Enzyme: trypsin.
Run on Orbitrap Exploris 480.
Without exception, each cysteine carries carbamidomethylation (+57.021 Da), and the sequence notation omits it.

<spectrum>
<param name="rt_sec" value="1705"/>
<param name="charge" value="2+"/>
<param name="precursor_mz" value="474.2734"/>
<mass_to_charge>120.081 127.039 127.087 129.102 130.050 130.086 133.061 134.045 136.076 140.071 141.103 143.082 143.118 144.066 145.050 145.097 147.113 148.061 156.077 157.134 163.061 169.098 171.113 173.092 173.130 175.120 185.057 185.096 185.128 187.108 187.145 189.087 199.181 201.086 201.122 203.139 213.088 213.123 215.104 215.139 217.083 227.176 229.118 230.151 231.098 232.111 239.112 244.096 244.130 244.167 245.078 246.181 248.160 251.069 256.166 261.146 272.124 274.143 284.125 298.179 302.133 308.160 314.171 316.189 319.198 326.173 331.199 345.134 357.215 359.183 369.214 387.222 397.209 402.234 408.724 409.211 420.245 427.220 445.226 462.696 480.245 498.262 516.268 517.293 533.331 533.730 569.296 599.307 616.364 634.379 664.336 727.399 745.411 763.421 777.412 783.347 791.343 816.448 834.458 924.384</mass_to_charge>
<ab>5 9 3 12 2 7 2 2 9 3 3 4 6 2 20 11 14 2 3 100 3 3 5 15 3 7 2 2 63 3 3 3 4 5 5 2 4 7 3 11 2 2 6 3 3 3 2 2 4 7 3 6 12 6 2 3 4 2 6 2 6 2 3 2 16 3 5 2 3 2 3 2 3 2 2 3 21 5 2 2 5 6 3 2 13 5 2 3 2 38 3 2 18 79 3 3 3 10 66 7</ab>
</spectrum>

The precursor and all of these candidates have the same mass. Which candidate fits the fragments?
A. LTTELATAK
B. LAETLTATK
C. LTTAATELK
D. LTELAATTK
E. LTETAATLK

Final answer: B, LAETLTATK.

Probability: 0.99
Matched peaks:
- y1-H2O, 129.10
- y1-NH3, 130.09
- int. TA-CO, 145.10
- y1, 147.11
- a2, 157.13
- int. TA, 173.09
- b2, 185.13
- int. TL-CO, 187.15
- int. AE, 201.09
- int. ET-H2O, 213.09
- int. TL, 215.14
- y2-H2O, 230.15
- int. ET, 231.10
- y2, 248.16
- int. AET-H2O, 284.13
- int. TLT-H2O, 298.18
- int. AET, 302.13
- b3, 314.17
- int. TLT, 316.19
- y3, 319.20
- int. TLTA, 387.22
- b4-H2O, 397.21
- y4-H2O, 402.23
- y8-H2O 2+, 408.72
- y4, 420.25
- int. ETLT, 445.23
- y5, 533.33
- y6-H2O, 616.36
- y6, 634.38
- y7-H2O, 745.41
- y7, 763.42
- y8-H2O, 816.45
- y8, 834.46